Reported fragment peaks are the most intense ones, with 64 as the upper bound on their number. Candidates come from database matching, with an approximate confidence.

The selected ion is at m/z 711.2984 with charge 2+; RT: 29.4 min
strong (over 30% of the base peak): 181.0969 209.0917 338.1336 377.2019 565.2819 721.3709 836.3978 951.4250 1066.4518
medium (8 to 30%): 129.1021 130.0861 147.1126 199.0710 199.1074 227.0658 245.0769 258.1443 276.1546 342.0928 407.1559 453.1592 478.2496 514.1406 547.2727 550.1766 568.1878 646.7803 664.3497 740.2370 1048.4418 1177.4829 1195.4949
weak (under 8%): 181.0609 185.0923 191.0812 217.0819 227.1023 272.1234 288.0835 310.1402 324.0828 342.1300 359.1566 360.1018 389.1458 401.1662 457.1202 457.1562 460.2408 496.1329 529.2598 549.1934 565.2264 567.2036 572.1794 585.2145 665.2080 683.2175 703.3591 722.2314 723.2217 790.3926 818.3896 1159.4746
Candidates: {"EPEDDN[Deamidated]GVSTTEK": 0.99}
Elemental formula: C56H88N14O29
Cleavages seen: 12 of 12
From protein: Putative rRNA methyltransferase (AXG93_1774s1070, A0A176W1Q6)
Location: 586-598
Taxon: Marchantia polymorpha
Interpreted peaks: 129.10 y1-H2O, 130.09 y1-NH3, 147.11 y1, 199.11 a2, 209.09 b2-H2O, 217.08 int ED-CO, 227.07 int ED-H2O, 227.10 b2, 245.08 int ED, 258.14 y2-H2O, 272.12 int N[Deamidated]GV, 276.15 y2, 288.08 int DN[Deamidated]G, 338.13 b3-H2O, 342.09 int EDD-H2O, 342.13 int PED, 359.16 int N[Deamidated]GVS, 360.10 int EDD, 377.20 y3, 453.16 b4-H2O, 457.16 int PEDD, 460.24 y4-H2O, 478.25 y4, 547.27 y5-H2O, 565.28 y5, 568.19 b5-H2O, 572.18 int PEDDN[Deamidated], 646.78 y12++, 664.35 y6, 683.22 b6-H2O, 703.36 y7-H2O, 721.37 y7, 740.24 b7-H2O, 818.39 y8-H2O, 836.40 y8, 951.43 y9, 1048.44 y10-H2O, 1066.45 y10, 1177.48 y11-H2O, 1195.49 y11

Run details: Biological source: Marchantia polymorpha. Peptides were produced with trypsin as the protease. Instrument: Orbitrap Exploris 480, HCD.